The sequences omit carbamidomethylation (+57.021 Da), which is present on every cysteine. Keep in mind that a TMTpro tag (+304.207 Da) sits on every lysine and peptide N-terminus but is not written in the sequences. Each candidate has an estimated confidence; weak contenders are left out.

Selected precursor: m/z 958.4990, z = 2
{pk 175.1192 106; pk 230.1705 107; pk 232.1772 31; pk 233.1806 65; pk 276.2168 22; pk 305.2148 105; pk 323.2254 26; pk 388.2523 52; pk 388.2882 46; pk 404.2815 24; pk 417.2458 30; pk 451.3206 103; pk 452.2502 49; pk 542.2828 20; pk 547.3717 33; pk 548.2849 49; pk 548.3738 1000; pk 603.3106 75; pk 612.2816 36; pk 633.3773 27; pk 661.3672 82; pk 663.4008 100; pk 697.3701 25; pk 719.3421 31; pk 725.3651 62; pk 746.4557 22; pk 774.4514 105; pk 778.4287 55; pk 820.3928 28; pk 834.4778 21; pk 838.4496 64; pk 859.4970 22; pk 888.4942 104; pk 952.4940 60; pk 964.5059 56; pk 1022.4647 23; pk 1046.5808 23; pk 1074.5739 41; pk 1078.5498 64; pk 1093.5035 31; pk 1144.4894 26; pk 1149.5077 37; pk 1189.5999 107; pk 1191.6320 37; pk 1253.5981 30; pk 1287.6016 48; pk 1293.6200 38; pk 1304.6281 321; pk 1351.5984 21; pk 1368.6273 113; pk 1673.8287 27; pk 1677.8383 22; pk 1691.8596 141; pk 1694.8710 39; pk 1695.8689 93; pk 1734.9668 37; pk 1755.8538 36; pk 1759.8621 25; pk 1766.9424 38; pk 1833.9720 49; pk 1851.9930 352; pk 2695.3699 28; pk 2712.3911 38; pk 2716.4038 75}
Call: M[Oxidation]CLLNWDDPK
Estimated confidence: 99%
Other candidates: none
Mods: oxidation on M1
Theoretical neutral mass: 1914.9829 Da
Intensity explained: 58%
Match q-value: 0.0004
Protein: Titin (TTN, A0A9F5I8Y1)
Protein positions: 14508-14517
Taxon: Python bivittatus
Order not shown by the fragments: none
Ion assignments: 305.2148 is cleaved tag, 451.3206 is y1, 452.2502 is b1, 548.2849 is b2-CH4SO, 548.3738 is y2, 612.2816 is b2, 661.3672 is b3-CH4SO, 663.4008 is y3, 697.3701 is a3, 725.3651 is b3, 774.4514 is b4-CH4SO, 778.4287 is y4, 838.4496 is b4, 888.4942 is b5-CH4SO, 952.4940 is b5, 964.5059 is y5, 1074.5739 is b6-CH4SO, 1078.5498 is y6, 1189.5999 is b7-CH4SO, 1191.6320 is y7, 1253.5981 is b7, 1304.6281 is b8-CH4SO, 1351.5984 is b8-NH3, 1368.6273 is b8

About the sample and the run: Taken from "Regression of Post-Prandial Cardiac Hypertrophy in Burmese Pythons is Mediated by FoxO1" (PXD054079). Source species: Python bivittatus. Conditions of this sample: material: heart ventricle tissue; mixed: pooled feeding timepoints (TMT multiplex). Digestion: trypsin. These spectra were measured on Q Exactive HF-X. Where isotope peaks gave a fragment's charge, it was converted to its singly charged m/z.